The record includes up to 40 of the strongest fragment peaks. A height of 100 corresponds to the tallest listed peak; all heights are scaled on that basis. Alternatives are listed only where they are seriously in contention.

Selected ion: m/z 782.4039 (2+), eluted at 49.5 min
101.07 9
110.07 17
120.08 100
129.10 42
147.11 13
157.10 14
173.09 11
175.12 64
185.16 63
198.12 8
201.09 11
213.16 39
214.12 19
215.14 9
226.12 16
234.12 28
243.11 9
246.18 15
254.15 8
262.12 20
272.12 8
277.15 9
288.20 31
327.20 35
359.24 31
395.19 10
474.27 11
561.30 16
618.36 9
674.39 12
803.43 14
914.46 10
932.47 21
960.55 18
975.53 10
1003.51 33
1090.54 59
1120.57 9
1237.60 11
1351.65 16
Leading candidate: IVNFSAEEISDAIR [high, 99%]
Mods: none; Formula: C68H110N18O24; Monoisotopic mass: 1562.7940 Da; Matched intensity: 74%; Protein match: Cytoplasmic dynein 1 heavy chain 1 (DYNC1H1, Q14204); Species: Homo sapiens
Peaks accounted for: y1+ +R (175.12); y2+ +I (288.20); y3+ +A (359.24); y6+ +ISD (674.39); y7+ +E (803.43); y8+ +E (932.47); y11+ +FSA (1237.60); y12+ +N (1351.65); b2+ +IV (213.16); b3+ +N (327.20); b4+ +F (474.27); b5+ +S (561.30); b9+ (1003.51); b10+ +S (1090.54); y8-H2O+ (914.46); a2+ (185.16); int(AE-CO) (173.09); int(AE) (201.09); int(VN) (214.12); int(NF-CO) (234.12); int(NF) (262.12); Imm-F (120.08)

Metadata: The sample is from Homo sapiens. Sample details: clinical group: histologically normal; time: adult; material: monocytes; extract: basic reversed-phase peptide fractionation; method: basic reversed-phase fractionation, LTQ Orbitrap Velos; fraction: 23. Fragmentation method: HCD.